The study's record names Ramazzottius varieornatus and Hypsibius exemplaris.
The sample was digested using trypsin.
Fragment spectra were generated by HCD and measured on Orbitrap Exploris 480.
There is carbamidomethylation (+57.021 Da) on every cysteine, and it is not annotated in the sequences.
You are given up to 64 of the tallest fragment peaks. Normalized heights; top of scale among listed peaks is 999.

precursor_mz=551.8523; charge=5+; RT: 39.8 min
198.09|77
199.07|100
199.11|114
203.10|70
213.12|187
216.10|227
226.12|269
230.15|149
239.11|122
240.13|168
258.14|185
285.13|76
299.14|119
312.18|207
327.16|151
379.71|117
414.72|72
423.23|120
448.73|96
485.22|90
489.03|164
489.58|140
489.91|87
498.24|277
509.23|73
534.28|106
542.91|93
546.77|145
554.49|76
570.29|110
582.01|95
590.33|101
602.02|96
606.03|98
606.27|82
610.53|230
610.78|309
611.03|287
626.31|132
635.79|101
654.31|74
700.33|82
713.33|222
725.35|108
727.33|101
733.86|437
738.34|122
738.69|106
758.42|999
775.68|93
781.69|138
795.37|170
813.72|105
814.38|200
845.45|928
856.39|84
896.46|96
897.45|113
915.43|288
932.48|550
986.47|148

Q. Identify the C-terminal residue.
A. Arginine (R)

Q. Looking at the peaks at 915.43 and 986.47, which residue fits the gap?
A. With a residue mass of 71.04, alanine (A) matches the gap of 71.04.

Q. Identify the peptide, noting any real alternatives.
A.
* NTTPEDEEMNKPVFHATTSQGEHR (prob. 99%)

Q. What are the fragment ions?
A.
- 733.86: y13++
- 915.43: y8
- 498.24: y4
- 216.10: b2
- 713.33: y6
- 312.18: y2
- 814.38: y7
- 986.47: y9
- 489.58: y13+++
- 626.31: y5
- 738.34: y19+++
- 299.14: b3-H2O
- 570.29: y15+++
- 725.35: y13-NH3++
- 813.72: y21+++
- 635.79: y11++
- 199.07: b2-NH3
- 485.22: y9-NH3++
- 198.09: b2-H2O

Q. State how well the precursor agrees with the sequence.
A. With a calculated m/z of 551.8534, the error comes to -1.9 ppm.

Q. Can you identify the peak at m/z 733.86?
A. At m/z 733.86: y13++, corresponding to the last 13 residues (PVFHATTSQGEHR), charge 2+.